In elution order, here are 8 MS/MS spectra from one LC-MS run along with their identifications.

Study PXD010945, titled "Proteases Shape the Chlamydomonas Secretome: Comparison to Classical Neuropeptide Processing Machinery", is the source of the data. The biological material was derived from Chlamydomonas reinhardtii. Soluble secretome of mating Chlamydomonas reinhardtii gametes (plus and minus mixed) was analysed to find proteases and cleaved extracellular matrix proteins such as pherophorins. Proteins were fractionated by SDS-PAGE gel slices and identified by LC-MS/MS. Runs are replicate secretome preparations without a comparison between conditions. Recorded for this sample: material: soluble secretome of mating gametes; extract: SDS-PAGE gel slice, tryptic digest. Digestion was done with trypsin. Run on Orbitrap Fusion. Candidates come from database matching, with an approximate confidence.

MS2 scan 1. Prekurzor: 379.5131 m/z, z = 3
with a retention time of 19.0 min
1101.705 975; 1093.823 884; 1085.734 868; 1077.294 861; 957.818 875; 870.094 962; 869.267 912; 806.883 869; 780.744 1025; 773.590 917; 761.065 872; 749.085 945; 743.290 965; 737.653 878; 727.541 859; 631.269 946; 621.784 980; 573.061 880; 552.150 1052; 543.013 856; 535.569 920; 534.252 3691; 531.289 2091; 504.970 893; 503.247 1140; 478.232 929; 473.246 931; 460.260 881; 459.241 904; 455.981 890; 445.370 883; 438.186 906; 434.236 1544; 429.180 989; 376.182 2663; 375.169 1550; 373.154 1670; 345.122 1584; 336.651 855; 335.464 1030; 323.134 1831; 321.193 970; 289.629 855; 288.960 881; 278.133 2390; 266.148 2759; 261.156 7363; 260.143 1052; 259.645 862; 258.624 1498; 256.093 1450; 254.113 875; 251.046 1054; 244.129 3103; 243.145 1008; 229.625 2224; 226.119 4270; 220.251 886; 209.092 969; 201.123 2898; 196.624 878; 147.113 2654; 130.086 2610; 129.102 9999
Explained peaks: 147.113 = y1 +K, 261.156 = y2 +N, 376.182 = y3 +D, 534.252 = y5 +GT, 503.247 = y9++, 260.143 = b2 +MK, 375.169 = b3 +D, 129.102 = y1-H2O, 130.086 = y1-NH3, 243.145 = y2-H2O, 244.129 = y2-NH3, 258.624 = y5-H2O++, 631.269 = y6-H2O
Plausible peptides:
* MKDLDGTDNK	very strong, 99%
Modifications: none
Share of listed intensity explained: 39%
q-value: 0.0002
Precursor neutral mass: 1135.517 Da

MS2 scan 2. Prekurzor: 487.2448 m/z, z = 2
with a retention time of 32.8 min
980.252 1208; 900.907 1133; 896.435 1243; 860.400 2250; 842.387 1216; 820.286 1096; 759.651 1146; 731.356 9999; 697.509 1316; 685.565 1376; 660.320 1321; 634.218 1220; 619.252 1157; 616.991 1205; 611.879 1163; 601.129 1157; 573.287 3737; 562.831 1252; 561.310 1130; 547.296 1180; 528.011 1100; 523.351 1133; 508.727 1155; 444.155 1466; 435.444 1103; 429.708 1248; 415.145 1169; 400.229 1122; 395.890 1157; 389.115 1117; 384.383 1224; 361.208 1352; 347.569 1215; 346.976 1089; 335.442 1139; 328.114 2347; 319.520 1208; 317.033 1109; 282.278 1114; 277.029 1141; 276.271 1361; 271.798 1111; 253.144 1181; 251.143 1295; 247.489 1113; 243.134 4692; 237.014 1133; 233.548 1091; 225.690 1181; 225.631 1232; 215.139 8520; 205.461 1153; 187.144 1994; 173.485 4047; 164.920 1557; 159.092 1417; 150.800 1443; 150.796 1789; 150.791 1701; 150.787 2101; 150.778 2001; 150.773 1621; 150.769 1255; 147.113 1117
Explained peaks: 147.113 = y1 +K, 361.208 = y3 +DV, 573.287 = y5 +PD, 660.320 = y6 +S, 731.356 = y7 +A, 860.400 = y8 +E, 243.134 = b2 +LE, 842.387 = y8-H2O, 215.139 = a2, 328.114 = internal PDD, 415.145 = internal SPDD
Plausible peptides:
* LEASPDDVK	very strong, 99%
Modifications: none
Share of listed intensity explained: 35%
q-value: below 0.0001
Species: Chlamydomonas reinhardtii
Precursor neutral mass: 972.475 Da

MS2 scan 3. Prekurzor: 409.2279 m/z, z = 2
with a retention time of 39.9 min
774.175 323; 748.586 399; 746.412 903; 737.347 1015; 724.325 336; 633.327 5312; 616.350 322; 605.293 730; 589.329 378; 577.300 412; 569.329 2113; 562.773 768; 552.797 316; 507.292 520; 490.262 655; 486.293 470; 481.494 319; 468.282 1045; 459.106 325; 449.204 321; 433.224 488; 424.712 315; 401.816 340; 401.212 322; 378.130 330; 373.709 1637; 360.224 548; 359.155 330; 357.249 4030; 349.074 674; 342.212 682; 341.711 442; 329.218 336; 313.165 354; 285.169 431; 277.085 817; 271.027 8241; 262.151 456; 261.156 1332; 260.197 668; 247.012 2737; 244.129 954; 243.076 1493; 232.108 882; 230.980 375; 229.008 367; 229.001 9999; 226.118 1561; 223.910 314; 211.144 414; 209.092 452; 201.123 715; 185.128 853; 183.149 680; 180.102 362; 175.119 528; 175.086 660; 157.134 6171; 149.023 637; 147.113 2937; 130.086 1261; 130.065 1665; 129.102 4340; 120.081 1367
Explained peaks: 147.113 = y1 +K, 260.197 = y2 +L, 357.249 = y3 +P, 486.293 = y4 +E, 633.327 = y5 +M(+15.99), 746.412 = y6 +L, 373.709 = y6++, 185.128 = b2 +AL, 129.102 = y1-H2O, 130.086 = y1-NH3, 468.282 = y4-H2O, 569.329 = y5-CH4SO, 341.711 = y6-CH4SO++, 157.134 = a2
Plausible peptides:
* ALM(+15.99)EPLK	very strong, 99%
Modifications: oxidation on M3
Share of listed intensity explained: 39%
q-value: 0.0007
Species: Chlamydomonas reinhardtii
Precursor neutral mass: 816.441 Da

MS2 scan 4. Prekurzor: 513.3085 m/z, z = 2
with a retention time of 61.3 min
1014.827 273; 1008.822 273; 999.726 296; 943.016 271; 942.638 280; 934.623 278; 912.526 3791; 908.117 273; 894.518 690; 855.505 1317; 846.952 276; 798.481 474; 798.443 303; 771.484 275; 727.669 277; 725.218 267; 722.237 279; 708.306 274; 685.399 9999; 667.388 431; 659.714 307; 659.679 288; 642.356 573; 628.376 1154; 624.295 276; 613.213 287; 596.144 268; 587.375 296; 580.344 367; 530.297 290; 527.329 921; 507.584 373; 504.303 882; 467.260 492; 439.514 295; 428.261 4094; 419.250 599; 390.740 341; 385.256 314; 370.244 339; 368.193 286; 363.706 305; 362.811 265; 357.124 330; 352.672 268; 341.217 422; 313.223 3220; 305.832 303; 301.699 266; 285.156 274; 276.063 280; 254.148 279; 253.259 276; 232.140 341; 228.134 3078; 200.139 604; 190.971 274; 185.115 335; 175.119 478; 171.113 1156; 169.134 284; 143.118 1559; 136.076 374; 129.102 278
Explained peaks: 175.119 = y1 +R, 385.256 = y3 +PL, 628.376 = y6 +AAT, 685.399 = y7 +G, 798.481 = y8 +L, 912.526 = y9 +N, 228.134 = b2 +LN, 341.217 = b3 +L, 667.388 = y7-H2O, 390.740 = y8-H2O++, 894.518 = y9-H2O, 200.139 = a2, 313.223 = a3, 504.303 = parent-H2O++, 143.118 = internal LG-CO, 171.113 = internal LG, 285.156 = internal NLG
Plausible peptides:
* LNLGAATPLR	very strong, 99%
Modifications: none
Share of listed intensity explained: 59%
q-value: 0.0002
Species: Chlamydomonas reinhardtii
Precursor neutral mass: 1024.602 Da

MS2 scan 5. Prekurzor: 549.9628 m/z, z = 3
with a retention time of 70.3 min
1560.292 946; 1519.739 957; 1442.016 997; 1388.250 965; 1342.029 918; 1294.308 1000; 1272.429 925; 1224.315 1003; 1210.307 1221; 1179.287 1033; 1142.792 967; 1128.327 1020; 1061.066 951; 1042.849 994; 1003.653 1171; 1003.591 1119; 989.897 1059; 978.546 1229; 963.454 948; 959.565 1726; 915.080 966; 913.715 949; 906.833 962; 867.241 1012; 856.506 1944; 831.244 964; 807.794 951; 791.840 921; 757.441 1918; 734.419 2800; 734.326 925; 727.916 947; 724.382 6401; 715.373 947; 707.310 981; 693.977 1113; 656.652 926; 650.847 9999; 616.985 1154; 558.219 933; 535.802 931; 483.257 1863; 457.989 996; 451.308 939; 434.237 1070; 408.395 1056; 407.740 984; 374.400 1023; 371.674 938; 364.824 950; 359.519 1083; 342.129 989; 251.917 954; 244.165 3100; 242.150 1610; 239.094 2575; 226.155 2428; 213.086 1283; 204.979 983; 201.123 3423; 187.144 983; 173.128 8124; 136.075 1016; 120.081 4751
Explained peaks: 244.165 = y2 +PK, 734.419 = y8, 959.565 = y10 +PK, 650.847 = y13++ +PDE, 434.237 = y13+++, 724.382 = y14++ +F, 483.257 = y14+++, 201.123 = b2 +SL, 226.155 = y2-H2O, 535.802 = y11-H2O++, 715.373 = y14-H2O++, 173.128 = a2, 213.086 = internal PD, 342.129 = internal PDE, 120.081 = F immonium
Plausible peptides:
* SLFPDEPKPPAPGAPK	strong, 90%
Modifications: none
Share of listed intensity explained: 48%
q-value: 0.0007
Species: Chlamydomonas reinhardtii
Precursor neutral mass: 1646.867 Da

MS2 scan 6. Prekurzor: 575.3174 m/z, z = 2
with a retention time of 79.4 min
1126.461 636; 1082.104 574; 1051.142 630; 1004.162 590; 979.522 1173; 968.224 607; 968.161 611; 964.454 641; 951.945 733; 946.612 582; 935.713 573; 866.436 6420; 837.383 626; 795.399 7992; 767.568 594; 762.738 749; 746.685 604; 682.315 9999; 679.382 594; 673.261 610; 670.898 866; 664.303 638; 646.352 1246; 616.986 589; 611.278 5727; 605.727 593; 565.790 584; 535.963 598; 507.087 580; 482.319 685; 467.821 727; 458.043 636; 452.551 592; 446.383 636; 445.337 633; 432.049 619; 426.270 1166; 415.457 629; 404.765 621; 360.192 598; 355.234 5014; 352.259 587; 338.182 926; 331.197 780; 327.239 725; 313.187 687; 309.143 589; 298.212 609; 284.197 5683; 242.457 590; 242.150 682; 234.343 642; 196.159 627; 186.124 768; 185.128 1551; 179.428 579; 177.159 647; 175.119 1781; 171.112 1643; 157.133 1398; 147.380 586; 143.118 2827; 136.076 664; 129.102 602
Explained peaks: 175.119 = y1 +R, 338.182 = y2 +Y, 611.278 = y5 +GSE, 682.315 = y6 +A, 795.399 = y7 +I, 866.436 = y8 +A, 979.522 = y9 +L, 171.112 = b2 +GI, 284.197 = b3 +L, 355.234 = b4 +A, 664.303 = y6-H2O, 143.118 = a2, 327.239 = a4, 157.133 = internal LA-CO, 185.128 = internal LA, 242.150 = internal IAG, 298.212 = internal ILA, 313.187 = internal AIAG, 136.076 = Y immonium
Plausible peptides:
* GILAIAGSEYR	very strong, 99%
Modifications: none
Share of listed intensity explained: 66%
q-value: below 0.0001
Species: Chlamydomonas reinhardtii
Precursor neutral mass: 1148.620 Da

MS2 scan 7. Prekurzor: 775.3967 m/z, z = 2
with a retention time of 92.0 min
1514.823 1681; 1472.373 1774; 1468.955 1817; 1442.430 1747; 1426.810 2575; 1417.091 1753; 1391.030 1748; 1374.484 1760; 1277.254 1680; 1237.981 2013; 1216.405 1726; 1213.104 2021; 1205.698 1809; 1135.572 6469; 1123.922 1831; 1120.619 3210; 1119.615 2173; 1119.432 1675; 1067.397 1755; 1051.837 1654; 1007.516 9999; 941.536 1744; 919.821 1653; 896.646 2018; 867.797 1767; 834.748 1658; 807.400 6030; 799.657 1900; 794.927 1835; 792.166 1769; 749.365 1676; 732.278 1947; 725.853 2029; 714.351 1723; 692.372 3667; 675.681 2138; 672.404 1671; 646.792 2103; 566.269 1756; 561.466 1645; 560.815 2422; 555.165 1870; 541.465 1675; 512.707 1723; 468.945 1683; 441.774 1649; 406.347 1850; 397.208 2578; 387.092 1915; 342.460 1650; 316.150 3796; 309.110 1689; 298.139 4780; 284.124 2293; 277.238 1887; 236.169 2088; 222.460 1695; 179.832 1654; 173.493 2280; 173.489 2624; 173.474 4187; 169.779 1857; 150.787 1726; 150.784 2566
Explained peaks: 692.372 = y5, 807.400 = y6 +D, 1007.516 = y8 +SL, 1135.572 = y9 +Q, 316.150 = b3 +LDS, 298.139 = b3-H2O, 397.208 = b4-H2O
Plausible peptides:
* LDSVQSLDFQELR	strong, 90%
Modifications: none
Share of listed intensity explained: 25%
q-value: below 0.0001
Precursor neutral mass: 1548.779 Da

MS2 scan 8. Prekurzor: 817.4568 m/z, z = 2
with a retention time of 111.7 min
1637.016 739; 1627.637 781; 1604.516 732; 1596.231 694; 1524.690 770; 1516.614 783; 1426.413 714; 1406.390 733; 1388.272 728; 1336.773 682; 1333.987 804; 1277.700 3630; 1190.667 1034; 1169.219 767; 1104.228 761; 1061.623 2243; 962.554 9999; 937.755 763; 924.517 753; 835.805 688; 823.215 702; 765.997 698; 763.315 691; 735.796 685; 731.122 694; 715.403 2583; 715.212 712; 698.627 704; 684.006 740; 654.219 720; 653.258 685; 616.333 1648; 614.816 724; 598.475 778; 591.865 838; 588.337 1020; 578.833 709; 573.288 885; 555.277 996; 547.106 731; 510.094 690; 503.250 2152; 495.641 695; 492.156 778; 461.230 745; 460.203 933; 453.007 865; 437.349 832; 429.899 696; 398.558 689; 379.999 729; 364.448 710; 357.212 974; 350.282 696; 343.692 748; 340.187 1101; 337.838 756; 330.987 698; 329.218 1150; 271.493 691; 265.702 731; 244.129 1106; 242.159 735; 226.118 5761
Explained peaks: 962.554 = y8, 1061.623 = y9 +V, 1190.667 = y10 +E, 1277.700 = y11 +S, 244.129 = b3 +GSV, 357.212 = b4 +I, 573.288 = b6 +SE, 329.218 = y3-H2O, 226.118 = b3-H2O, 555.277 = b6-H2O, 340.187 = internal PLE, 503.250 = internal PLEY, 616.333 = internal PLEYL, 715.403 = internal PLEYLV
Plausible peptides:
* GSVISEVPLEYLVTK	strong, 90%
Modifications: none
Share of listed intensity explained: 49%
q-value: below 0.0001
Precursor neutral mass: 1632.899 Da